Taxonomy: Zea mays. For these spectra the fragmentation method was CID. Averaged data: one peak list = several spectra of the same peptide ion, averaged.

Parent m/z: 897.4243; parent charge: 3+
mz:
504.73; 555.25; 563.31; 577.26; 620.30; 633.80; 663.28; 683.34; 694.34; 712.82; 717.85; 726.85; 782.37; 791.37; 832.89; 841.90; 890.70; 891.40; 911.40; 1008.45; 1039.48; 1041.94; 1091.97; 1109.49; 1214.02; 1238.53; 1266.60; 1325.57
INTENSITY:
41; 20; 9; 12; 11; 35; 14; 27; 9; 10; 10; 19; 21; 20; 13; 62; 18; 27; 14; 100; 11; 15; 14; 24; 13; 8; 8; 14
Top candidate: LC(cam)SDLHDVVGGLVSETPGC(cam)MSSITR
How sure: fairly confident
Other candidates: -
PTMs: carbamidomethylation on C2 and carbamidomethylation on C19
Elemental formula: C110H184N32O40S3
Matched intensity: 88%
Identified fragments: {"y(5)": 563.31, "y(6)": 694.34, "y(8)": 911.40, "y(9)": 1008.45, "y(9)++": 504.73, "y(10)": 1109.49, "y(10)++": 555.25, "y(11)": 1238.53, "y(12)": 1325.57, "y(12)++": 663.28, "y(13)++": 712.82, "b(9)": 1039.48, "b(11)++": 577.26, "b(12)": 1266.60, "b(12)++": 633.80, "b(13)++": 683.34, "b(14)++": 726.85, "b(15)++": 791.37, "b(16)++": 841.90, "b(14)-H2O++": 717.85, "b(15)-H2O++": 782.37, "b(16)-H2O++": 832.89, "precursor-H2O+++": 891.40}